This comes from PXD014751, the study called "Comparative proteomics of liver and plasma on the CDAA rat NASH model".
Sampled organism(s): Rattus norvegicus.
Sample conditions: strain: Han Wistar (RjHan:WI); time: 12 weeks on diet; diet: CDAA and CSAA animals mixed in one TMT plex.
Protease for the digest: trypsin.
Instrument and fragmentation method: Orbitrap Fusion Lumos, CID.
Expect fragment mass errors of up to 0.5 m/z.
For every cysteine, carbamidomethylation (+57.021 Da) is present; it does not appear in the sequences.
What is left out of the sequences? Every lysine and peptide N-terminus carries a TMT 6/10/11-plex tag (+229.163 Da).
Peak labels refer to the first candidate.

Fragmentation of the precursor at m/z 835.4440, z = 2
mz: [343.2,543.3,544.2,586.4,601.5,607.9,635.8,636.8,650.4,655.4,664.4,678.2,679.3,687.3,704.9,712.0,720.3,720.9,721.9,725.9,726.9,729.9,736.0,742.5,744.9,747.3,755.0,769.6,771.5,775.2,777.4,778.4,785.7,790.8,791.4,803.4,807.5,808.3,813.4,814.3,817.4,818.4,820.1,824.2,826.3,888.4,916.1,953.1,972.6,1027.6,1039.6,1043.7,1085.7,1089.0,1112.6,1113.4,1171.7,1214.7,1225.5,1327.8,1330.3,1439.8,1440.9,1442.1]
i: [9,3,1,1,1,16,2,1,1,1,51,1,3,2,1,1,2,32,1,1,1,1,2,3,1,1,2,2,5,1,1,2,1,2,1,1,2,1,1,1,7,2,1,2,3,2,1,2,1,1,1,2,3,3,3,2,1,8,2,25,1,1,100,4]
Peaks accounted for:
| m/z | ion |
|---|---|
| 343.2 | y3 +LPN |
| 1085.7 | b9 |
| 1214.7 | b10 +E |
| 1327.8 | b11 +I |
| 1440.9 | b12 +L |
Shortlist:
#1 GIEAGAEDLEILPN 0.90
Mods: only the fixed ones; Chemical formula: C70[13C]4H121N16[15N]O26; Mass error: -2.3 ppm; Share of listed intensity explained: 42%; Backbone bonds with an ion: 4 of 13; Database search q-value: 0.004; Protein: Serum paraoxonase/arylesterase 1 (Pon1, P55159); Location: 47-60; Taxon: Rattus norvegicus; Precursor neutral mass: 1668.873 Da; Peptide ends: one end was not made by the enzyme